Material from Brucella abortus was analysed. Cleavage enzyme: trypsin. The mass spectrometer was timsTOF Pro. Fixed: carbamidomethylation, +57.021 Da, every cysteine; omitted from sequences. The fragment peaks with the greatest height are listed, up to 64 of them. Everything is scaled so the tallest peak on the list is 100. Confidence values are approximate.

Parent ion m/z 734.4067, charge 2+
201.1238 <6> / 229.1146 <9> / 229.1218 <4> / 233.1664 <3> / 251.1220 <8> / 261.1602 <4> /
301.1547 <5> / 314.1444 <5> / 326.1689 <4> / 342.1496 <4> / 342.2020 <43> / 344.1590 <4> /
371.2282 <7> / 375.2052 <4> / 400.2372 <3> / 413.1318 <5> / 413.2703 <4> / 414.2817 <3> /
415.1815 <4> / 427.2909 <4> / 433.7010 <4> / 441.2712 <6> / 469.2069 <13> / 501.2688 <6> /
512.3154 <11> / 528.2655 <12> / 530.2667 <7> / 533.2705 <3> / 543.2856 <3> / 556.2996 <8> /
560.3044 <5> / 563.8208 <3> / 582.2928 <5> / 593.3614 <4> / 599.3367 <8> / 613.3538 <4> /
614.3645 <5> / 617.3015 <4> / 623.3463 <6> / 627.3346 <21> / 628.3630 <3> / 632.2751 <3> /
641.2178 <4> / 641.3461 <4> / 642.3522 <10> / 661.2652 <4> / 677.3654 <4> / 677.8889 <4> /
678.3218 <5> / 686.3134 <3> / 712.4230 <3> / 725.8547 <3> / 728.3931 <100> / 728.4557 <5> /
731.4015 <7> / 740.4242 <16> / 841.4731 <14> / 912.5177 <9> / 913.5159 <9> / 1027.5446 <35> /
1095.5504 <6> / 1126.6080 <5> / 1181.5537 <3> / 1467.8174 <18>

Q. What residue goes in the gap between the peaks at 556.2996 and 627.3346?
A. Observed difference: 71.0350. Matching residue: alanine (A). Residue mass: 71.0371.

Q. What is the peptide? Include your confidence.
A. VELVDAIPAGQDLK
Conf.: very high

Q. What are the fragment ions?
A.
201.12,a2
229.12,b2
342.20,b3
441.27,b4
469.21,int. PAGQD
543.29,y5-NH3
556.30,b5
560.30,y5
582.29,int. PAGQDL
599.34,a6
627.33,b6
712.42,a7
728.39,y7
740.42,b7
841.47,y8
912.52,y9
913.52,y9 isotope
1027.54,y10
1126.61,y11

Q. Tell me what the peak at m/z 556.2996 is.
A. m/z 556.2996 is identified as b5, representing the first 5 residues (VELVD), charge 1+.

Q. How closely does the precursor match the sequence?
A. Expected m/z 734.4063; deviation +0.5 ppm.